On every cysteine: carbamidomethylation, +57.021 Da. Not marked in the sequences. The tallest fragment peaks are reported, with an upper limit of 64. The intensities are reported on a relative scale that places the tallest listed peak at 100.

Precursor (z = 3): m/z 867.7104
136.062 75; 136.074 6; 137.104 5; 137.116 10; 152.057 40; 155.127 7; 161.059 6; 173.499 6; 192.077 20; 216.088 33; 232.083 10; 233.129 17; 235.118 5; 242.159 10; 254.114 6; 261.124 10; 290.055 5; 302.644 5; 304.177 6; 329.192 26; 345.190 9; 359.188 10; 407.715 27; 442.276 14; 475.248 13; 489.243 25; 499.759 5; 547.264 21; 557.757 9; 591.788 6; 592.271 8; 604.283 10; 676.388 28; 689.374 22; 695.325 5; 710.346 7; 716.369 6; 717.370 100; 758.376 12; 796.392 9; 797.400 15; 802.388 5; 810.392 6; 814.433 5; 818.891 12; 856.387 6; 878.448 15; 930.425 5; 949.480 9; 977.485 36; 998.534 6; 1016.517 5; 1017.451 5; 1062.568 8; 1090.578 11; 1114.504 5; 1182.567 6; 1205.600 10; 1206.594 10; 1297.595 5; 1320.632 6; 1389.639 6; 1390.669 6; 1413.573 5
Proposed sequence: R(+10)HQDGLPYIDDS(ph)PSSS(ph)PHLSSK(+8) - 80%; alternatively R(+10)HQDGLPYIDDS(ph)PSS(ph)SPHLSSK(+8) - 15%
Protein match: Breakpoint cluster region protein (BCR, P11274)
Position in protein: 448-469
Protein's organism: Homo sapiens
Neutral mass: 2600.109 Da
Assignments for the leading candidate:
ion	m/z
y1	155.13
y2	242.16
y3	329.19
y4	442.28
y6	676.39
y8	930.43
y9	1017.45
y10	1114.50
y10(2+)	557.76
b2	304.18
b4	547.26
b5	604.28
b5(2+)	302.64
b6	717.37
b6(2+)	359.19
b7	814.43
b7(2+)	407.72
b8	977.49
b8(2+)	489.24
b9	1090.58
b10	1205.60
b11	1320.63
y1-H2O	137.12
y10-H3PO4	1016.52
y11-H3PO4(2+)	592.27
y13-H3PO4	1413.57
b7-NH3	797.40
b12-H3PO4	1389.64
b12-H3PO4(2+)	695.33
a6	689.37
a8	949.48
a9	1062.57
int. PY-CO	233.13
int. PH	235.12
int. PY	261.12
Y immonium	136.07
b10 13C	1206.59

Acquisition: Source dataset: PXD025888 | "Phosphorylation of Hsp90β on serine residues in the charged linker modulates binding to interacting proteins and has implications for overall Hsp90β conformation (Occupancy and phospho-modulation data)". The specimen is from Homo sapiens. Acquisition was done on Orbitrap Fusion.